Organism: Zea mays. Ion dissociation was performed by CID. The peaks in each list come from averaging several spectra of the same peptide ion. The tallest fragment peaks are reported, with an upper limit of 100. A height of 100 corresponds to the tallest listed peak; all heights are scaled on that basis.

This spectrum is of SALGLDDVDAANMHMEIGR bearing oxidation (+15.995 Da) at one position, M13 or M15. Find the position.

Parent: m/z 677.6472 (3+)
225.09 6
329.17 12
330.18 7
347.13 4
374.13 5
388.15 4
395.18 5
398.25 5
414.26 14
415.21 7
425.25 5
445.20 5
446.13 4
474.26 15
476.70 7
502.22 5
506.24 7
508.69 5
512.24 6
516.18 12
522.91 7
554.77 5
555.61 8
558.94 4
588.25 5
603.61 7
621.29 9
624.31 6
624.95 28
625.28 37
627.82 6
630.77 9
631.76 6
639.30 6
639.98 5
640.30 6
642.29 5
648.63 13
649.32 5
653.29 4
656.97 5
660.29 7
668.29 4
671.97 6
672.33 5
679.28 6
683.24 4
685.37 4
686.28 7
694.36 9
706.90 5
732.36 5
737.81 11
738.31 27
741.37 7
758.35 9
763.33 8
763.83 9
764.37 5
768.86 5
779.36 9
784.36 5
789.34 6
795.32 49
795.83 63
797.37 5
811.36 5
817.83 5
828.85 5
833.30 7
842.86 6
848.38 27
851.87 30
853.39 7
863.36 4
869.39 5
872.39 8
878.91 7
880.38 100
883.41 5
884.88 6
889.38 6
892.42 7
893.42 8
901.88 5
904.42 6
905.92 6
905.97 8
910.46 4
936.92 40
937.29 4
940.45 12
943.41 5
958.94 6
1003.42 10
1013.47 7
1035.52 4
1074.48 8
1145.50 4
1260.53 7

Localization to M15 is in line with y5 at 621.29 and y6 at 758.35; localization to M13 is not. The modified residue is M15: SALGLDDVDAANMHM[Oxidation]EIGR.

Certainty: near certain
Peaks accounted for:
880.38	y16++
795.83	y14++ M+1
795.32	y14++
936.92	y17++
625.28	y17+++ M+1
851.87	y15++
624.95	y17+++
848.38	y16-CH4SO++
474.26	y4
648.63	y18+++
329.17	b4
737.81	y13++
1003.42	y8
630.77	y11++
763.83	y14-CH4SO++ M+1
758.35	y6
694.36	y6-CH4SO
621.29	y5
763.33	y14-CH4SO++
1074.48	y9
1260.53	y11
671.97	p-NH3+++
889.38	y7
842.86	y15-H2O++
445.20	y7++
502.22	y8++
1145.50	y10